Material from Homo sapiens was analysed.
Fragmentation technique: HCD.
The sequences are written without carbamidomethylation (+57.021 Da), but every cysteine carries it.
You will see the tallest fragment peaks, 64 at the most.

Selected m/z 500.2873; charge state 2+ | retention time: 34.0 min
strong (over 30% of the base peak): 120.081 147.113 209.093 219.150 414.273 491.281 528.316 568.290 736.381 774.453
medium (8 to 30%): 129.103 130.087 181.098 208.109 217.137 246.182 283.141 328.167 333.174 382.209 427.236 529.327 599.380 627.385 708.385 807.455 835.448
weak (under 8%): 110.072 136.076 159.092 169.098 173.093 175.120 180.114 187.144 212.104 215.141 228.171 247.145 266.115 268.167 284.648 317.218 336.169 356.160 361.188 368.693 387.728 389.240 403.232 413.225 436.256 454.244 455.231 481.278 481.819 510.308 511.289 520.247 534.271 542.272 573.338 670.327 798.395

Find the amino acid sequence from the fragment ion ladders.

Precursor (2+) at m/z 500.2873: neutral mass 998.560 Da.

y ladder (C-terminus first), start = water + proton (19.018):
y1 147.113: +128.095 = K
y2 246.182: +99.069 = V
y3 317.218: +71.036 = A
y4 414.273: +97.055 = P
y5 528.316: +114.043 = N
y6 627.385: +99.069 = V
y7 774.453: +147.068 = F
Remaining mass between the last y ion and MH+: 225.11 = possibly P + Q

Partial sequence: [gap 225.11]FVNPAVK.

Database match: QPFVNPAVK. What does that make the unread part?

225.11: QP, 225.111 by calculation
The whole peptide comes to 998.555 Da, against 998.560 measured.

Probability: 0.99
Fragment assignments:
491.28  p-H2O²⁺
528.32  y5
120.08  imm. F
414.27  y4
774.45  y7
568.29  b5-H2O
219.15  int. FV-CO
736.38  b7-H2O
209.09  b2-NH3
147.11  y1
627.39  y6
246.18  y2
835.45  b8-H2O
129.10  y1-H2O
208.11  b2-H2O
130.09  y1-NH3
382.21  int. VNPA
283.14  int. NPA
212.10  int. NP
361.19  int. FVN
268.17  int. PAV
247.15  int. FV
169.10  int. PA
436.26  y8²⁺
455.23  b4-NH3
511.29  y5-NH3
317.22  y3
356.16  b3-NH3
387.73  y7²⁺
454.24  b4-H2O
228.17  y2-H2O